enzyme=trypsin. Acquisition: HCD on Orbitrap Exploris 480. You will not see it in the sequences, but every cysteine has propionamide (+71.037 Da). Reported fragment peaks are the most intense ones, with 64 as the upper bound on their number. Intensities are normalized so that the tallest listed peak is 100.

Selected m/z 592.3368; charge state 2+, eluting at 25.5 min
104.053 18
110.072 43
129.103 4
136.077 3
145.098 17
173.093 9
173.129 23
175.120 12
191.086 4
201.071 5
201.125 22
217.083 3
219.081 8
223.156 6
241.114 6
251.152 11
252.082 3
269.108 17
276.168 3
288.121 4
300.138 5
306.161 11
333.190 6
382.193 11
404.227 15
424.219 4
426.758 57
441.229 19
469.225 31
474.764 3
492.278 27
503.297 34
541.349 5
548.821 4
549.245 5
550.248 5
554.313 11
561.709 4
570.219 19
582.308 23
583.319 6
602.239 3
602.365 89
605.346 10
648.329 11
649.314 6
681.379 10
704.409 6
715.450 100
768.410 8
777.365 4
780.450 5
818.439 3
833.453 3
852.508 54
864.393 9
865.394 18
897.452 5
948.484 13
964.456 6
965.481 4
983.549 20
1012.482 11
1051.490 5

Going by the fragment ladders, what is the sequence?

The precursor has m/z 592.3368 and charge 2+, which gives a neutral mass of 1182.659 Da.

From the C-terminus, the y series, with water plus one proton (19.018) as its origin:
y1 175.120: +156.102 = R
y2 276.168: +101.048 = T
y3 333.190: +57.022 = G
y4 404.227: +71.037 = A
y5 503.297: +99.070 = V
y6 602.365: +99.068 = V
y7 715.450: +113.085 = L/I
y8 852.508: +137.058 = H
y9 983.549: +131.041 = M
The whole peptide (MH+) lies 200.12 above the last y ion, matching a gap that may be L/I + S, or T + V (this step gives no order)

With a proton (1.007) as the starting point, the b ladder from the N-terminus reads:
b2 201.125: +200.118 = a gap that may be L/I + S, or T + V (this step gives no order)
b4 469.225: +268.100 = a gap that may be H + M (this step gives no order)
b5 582.308: +113.083 = L/I
b6 681.379: +99.071 = V
b7 780.450: +99.071 = V

The steps fix {200.118}MHLVVAGTR, where a mass stands for residues that they leave open. L is written for L/I.

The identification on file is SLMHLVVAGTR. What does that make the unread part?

The gap of 200.118 is SL, calculated 200.116.
Calculated mass 1182.654 Da; observed 1182.659 Da.

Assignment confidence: near certain
Assignments: imm. M at 104.05 | imm. H at 110.07 | a2 at 173.13 | y1 at 175.12 | b2 at 201.13 | internal HL-CO at 223.16 | internal MH-CO at 241.11 | internal HL at 251.15 | internal MH at 269.11 | y2 at 276.17 | y3 at 333.19 | internal LMH at 382.19 | y4 at 404.23 | y8^2+ at 426.76 | a4 at 441.23 | b4 at 469.23 | y9^2+ at 492.28 | y5 at 503.30 | y10^2+ at 548.82 | a5 at 554.31 | b5 at 582.31 | y6 at 602.37 | b6 at 681.38 | y7 at 715.45 | b7 at 780.45 | y8 at 852.51 | y9 at 983.55